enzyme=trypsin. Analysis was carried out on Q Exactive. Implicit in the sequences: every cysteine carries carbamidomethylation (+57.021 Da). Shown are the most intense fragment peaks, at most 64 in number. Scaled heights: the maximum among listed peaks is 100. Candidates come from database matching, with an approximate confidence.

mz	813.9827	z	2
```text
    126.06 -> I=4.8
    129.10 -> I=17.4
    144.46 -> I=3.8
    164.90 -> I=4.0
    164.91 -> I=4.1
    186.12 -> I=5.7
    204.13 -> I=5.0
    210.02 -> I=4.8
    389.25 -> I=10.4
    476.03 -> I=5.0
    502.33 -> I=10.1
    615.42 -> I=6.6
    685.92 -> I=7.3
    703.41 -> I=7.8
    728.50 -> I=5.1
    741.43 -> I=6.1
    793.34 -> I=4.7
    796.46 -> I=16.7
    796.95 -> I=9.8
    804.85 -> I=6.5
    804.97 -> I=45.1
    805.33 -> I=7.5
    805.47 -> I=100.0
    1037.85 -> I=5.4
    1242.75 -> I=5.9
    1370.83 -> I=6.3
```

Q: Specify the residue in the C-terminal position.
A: Lysine (K).

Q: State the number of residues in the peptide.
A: 14 residues long.

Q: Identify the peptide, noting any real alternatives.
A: QQKEEQKIILGKGK
Confidence in the match: firm

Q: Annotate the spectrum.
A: 129.10 = y1-H2O | 186.12 = y2-H2O | 204.13 = y2 | 389.25 = y4 | 502.33 = y5 | 615.42 = y6 | 685.92 = y12²⁺ | 703.41 = b12-H2O²⁺ | 728.50 = y7 | 741.43 = y13-NH3²⁺ | 804.97 = precursor-H2O²⁺ | 805.47 = precursor-NH3²⁺ | 1242.75 = y11 | 1370.83 = y12

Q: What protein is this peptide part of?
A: Arginine and glutamate-rich protein 1 (ARGLU1, Q9NWB6, Homo sapiens), residues 247 to 260; number of other genes with the same peptide: 1.

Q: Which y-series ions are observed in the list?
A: y2, y4, y5, y6, y7, y11 and y12.

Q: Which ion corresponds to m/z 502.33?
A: Ion y5 is the peak at m/z 502.33: the last 5 residues (LGKGK), charge 1+.